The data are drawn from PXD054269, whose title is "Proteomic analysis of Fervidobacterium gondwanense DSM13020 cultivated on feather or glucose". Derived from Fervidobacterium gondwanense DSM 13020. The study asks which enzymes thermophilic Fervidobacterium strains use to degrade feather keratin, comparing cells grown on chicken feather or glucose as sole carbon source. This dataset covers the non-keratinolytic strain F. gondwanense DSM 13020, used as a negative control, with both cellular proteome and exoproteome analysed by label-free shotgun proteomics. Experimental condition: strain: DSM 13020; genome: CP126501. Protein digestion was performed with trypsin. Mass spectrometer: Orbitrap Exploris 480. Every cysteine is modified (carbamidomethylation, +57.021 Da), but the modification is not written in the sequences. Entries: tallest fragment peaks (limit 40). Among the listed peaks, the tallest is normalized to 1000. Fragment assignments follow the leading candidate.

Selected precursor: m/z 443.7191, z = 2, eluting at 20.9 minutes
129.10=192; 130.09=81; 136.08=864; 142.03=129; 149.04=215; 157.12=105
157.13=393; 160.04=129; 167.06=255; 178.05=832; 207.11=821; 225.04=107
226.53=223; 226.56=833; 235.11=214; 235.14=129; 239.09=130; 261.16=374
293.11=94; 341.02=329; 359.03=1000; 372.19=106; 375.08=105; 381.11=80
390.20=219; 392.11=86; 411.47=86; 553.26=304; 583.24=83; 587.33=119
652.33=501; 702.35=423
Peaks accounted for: 261.16 y3, 390.20 y4, 553.26 y5, 652.33 y6, 235.11 b2, 129.10 y1-H2O, 130.09 y1-NH3, 372.19 y4-H2O, 207.11 a2, 136.08 imm(Y)
Best candidate: AYVYEGGK 0.99
PTMs: none
Matched intensity: 38%
Order not shown by the fragments: A1-Y2, G6-K8